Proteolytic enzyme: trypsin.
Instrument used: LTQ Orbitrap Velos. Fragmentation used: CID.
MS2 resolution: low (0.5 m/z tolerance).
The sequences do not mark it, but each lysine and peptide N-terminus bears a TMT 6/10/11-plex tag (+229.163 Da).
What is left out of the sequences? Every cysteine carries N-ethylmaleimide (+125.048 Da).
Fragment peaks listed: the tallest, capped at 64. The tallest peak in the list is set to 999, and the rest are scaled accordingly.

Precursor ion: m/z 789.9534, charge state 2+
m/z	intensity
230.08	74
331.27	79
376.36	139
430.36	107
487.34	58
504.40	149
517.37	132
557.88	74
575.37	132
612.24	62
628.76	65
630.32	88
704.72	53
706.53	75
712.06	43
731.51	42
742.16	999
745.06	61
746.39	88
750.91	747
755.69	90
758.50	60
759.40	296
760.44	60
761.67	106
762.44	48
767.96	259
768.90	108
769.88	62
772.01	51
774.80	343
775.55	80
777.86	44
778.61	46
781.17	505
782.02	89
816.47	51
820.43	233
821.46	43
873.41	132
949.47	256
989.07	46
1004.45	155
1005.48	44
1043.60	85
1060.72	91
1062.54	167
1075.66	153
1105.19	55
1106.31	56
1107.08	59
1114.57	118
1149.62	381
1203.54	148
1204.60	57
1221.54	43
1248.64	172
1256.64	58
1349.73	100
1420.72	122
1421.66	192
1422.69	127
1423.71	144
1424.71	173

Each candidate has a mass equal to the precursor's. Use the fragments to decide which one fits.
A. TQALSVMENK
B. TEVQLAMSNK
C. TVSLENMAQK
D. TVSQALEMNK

Answer: C (TVSLENMAQK). Matching b and y ions: 4 for A, 4 for B, 18 for C and 9 for D.

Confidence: firm
Identified fragments:
331.27 → b_1
376.36 → y_1
430.36 → b_2
487.34 → y_2-17
504.40 → y_2
517.37 → b_3
575.37 → y_3
612.24 → b_4-18
630.32 → b_4
706.53 → y_4
731.51 → a_5
759.40 → b_5
760.44 → b_5+i
781.17 → precursor-18^2
820.43 → y_5
821.46 → y_5+i
873.41 → b_6
949.47 → y_6
1004.45 → b_7
1005.48 → b_7+i
1062.54 → y_7
1075.66 → b_8
1149.62 → y_8
1203.54 → b_9
1204.60 → b_9+i
1248.64 → y_9